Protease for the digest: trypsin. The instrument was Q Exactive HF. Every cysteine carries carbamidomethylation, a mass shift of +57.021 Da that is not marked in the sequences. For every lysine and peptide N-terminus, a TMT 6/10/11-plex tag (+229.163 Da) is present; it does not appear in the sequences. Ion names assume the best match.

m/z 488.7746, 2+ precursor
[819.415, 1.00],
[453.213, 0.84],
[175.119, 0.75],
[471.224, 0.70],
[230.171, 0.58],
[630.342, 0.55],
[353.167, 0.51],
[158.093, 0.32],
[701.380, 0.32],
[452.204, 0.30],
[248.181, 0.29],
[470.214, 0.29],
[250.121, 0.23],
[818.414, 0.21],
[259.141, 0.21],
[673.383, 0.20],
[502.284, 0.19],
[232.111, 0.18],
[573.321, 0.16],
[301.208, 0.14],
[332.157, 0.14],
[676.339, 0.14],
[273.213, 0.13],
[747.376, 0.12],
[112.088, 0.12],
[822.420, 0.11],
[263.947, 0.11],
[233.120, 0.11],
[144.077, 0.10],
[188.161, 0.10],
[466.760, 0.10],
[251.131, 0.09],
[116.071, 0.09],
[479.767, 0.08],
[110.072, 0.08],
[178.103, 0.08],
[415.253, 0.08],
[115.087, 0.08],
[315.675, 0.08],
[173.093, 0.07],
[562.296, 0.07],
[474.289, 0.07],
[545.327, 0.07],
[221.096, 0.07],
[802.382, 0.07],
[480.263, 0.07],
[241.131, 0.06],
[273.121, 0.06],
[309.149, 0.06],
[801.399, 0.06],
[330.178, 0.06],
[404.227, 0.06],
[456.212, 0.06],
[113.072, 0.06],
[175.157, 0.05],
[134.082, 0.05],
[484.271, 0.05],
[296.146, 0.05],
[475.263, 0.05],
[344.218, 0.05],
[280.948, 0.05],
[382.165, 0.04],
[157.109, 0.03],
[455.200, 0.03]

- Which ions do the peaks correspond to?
    175.119 y1
  404.227 y4
  475.263 y5
  562.296 y6
  676.339 y7
  301.208 b1
  415.253 b2
  502.284 b3
  573.321 b4
  630.342 b5
  701.380 b6
  157.109 y1-H2O
  158.093 y1-NH3
  259.141 y2-NH3
  330.178 y3-NH3
  484.271 b3-H2O
  273.213 a1
  474.289 a3
  545.327 a4
  673.383 a6
  479.767 parent-H2O^2
  480.263 parent-NH3^2
  273.121 int NSA
  112.088 imm R-NH3
  230.171 intact tag

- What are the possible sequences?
  - ANSAGATR 99%

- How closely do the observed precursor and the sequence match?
  +4.7 ppm, based on a calculated m/z of 488.7723.